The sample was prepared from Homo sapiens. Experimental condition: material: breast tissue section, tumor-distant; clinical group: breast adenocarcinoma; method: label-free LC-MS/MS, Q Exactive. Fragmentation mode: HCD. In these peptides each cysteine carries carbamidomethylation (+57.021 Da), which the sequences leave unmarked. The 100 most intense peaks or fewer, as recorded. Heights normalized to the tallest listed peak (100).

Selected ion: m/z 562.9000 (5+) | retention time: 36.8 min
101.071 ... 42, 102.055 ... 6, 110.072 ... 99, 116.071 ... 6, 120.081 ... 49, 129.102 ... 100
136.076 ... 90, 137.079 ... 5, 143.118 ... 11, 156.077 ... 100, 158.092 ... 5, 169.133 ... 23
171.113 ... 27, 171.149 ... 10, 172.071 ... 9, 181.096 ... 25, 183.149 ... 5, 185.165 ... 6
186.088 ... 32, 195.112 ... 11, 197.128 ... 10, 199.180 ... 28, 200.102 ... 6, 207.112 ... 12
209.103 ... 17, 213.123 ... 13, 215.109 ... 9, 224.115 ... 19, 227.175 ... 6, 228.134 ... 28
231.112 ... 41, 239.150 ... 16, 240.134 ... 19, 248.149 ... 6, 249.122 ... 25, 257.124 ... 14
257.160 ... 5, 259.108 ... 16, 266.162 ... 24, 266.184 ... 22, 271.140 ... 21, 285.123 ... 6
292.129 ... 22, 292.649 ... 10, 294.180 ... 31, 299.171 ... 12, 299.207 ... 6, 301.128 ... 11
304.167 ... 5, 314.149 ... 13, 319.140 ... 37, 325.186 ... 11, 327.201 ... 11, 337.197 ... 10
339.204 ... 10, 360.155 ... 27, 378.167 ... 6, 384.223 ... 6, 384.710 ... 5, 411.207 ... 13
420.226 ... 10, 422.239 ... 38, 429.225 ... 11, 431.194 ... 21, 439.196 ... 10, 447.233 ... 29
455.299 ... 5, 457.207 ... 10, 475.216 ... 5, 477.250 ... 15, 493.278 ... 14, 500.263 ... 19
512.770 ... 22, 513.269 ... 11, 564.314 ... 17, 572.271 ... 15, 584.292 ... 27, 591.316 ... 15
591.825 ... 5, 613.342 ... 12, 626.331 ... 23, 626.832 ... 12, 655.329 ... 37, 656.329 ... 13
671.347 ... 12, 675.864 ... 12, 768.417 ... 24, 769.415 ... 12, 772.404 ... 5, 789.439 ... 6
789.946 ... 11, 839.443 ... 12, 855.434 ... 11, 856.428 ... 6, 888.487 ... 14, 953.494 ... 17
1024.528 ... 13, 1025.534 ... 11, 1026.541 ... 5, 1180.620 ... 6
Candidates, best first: {"EFTPPVQAAYQKVVAGVANALAHKYH with an M+1 precursor": 0.55, "EFTPPVQ(deam)AAYQKVVAGVANALAHKYH": 0.20, "EFTPPVQAAYQ(deam)KVVAGVANALAHKYH": 0.15}
Source protein: Hemoglobin subunit beta (HBB, P68871); Protein positions: 122-147; Species: Homo sapiens; Neutral mass: 2809.464 Da (M+1 peak)
Identified fragments, assuming the first: immonium Q at 101.071, a1 at 102.055, immonium H at 110.072, immonium F at 120.081, immonium Y at 136.076, immonium Y isotope at 137.079, internal VA-CO at 143.118, y1 at 156.077, internal AN-CO at 158.092, internal PV-CO at 169.133, internal VA at 171.113, internal AN at 186.088, internal PP at 195.112, internal PV at 197.128, internal QA at 200.102, internal AH at 209.103, internal VQ at 228.134, a2 at 249.122, internal ANA at 257.124, internal QK at 257.160, b2-H2O at 259.108, internal HK at 266.162, internal QAA at 271.140, internal YQ at 292.129, y4++ at 292.649, internal PPV at 294.180, internal VQA at 299.171, y2-H2O at 301.128, y2 at 319.140, internal PVQ at 325.186, internal VVAG at 327.201, internal AHK at 337.197, b3-H2O at 360.155, b3 at 378.167, y6++ at 384.710, y7++ at 420.226, internal PPVQ at 422.239, y3-H2O at 429.225, y3 at 447.233, internal QKVV at 455.299, b4-H2O at 457.207, b4 at 475.216, y8++ at 477.250, internal PPVQA at 493.278, internal AHKY at 500.263, y9++ at 512.770, y9++ isotope at 513.269, internal PPVQAA at 564.314, b5 at 572.271, y4 at 584.292, y12++ at 626.331, y12++ isotope at 626.832, y5 at 655.329, y5 isotope at 656.329, b6 at 671.347, y13++ at 675.864, y6 at 768.417, y6 isotope at 769.415, y15++ at 789.439, y15++ isotope at 789.946, y7 at 839.443, y8 at 953.494, y9 at 1024.528, y9 isotope at 1025.534, y9 2nd isotope at 1026.541, y11 at 1180.620